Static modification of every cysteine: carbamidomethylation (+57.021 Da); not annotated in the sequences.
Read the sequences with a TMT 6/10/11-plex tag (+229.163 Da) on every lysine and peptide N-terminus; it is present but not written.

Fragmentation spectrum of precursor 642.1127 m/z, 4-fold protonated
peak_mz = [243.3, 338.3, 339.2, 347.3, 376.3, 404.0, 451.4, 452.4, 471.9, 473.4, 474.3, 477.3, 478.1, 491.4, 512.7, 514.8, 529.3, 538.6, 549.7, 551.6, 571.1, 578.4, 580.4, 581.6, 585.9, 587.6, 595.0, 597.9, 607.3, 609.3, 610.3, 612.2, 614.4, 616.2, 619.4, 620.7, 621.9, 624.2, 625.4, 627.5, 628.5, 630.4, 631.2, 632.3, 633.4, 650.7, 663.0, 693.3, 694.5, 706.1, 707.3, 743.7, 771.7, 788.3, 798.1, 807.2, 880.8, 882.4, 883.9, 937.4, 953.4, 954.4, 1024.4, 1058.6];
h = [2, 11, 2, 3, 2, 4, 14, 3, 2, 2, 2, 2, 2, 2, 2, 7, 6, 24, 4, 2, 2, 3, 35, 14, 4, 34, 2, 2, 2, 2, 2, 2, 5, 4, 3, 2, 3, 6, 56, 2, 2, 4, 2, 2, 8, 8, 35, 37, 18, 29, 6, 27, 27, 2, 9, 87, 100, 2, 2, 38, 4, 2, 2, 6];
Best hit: LSDRPQLPYLEAFILEIYR (0.99)
Calculated monoisotopic mass: 2564.4206 Da; Bonds covered: 7 of 18; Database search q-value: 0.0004; Neutral mass: 2564.422 Da; Order not fixed by the main ion series: L1-E11, Y18-R19
Annotation: 338.3 -> y2, 347.3 -> y5++, 451.4 -> y3, 452.4 -> y3 13C, 477.3 -> y7++, 580.4 -> y4, 693.3 -> y5, 694.5 -> y5 13C, 771.7 -> b11++, 798.1 -> b12-H2O++, 807.2 -> b12++, 880.8 -> b13++, 937.4 -> b14++

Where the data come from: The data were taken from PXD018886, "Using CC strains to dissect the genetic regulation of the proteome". The sample was sourced from Mus musculus. Experimental condition: material: liver; strain: Collaborative Cross inbred strains (mixed); mixed: 10 Collaborative Cross mice of both sexes plus pooled reference channel. The digesting enzyme was trypsin. Mass spectrometer Orbitrap Fusion Lumos, fragmentation CID. Fragments were measured at unit resolution, so match them within 0.5 m/z.